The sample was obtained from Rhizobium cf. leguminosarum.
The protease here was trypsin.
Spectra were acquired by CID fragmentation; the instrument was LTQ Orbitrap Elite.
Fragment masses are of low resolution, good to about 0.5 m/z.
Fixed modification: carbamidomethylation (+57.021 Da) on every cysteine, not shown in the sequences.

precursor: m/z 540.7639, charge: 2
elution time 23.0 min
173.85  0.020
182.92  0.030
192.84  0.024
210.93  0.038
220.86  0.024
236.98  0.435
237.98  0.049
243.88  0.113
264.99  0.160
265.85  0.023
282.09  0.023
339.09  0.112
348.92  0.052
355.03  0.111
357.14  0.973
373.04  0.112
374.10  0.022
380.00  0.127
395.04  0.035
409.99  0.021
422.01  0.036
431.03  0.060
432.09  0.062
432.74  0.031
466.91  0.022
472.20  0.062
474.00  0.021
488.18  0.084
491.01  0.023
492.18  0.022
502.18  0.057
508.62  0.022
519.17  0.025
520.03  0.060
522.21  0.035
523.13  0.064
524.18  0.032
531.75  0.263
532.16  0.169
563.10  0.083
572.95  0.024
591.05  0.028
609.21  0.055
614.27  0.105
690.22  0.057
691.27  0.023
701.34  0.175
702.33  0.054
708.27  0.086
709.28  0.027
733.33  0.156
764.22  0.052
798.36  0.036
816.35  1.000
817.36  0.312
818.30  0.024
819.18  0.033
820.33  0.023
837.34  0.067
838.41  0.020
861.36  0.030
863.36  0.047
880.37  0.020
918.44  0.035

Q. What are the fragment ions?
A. y3 +EPK = 373.04; y4 +V = 472.20; y6 +AA = 614.27; y7 +S = 701.34; y8 +D = 816.35; b2 +TY = 264.99; b3 +D = 380.00; b6 +SAA = 609.21; b7 +V = 708.27; b8 +E = 837.34; y3-18 = 355.03; y8-18 = 798.36; b5-18 = 520.03; b7-18 = 690.22; a2 = 236.98; precursor-18^2 = 531.75; y3 isotope = 374.10; b7-18 isotope = 691.27; y7 isotope = 702.33; b7 isotope = 709.28; y8 isotope = 817.36; b8 isotope = 838.41

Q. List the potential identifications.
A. TYDSAAVEPK
Probability: 99%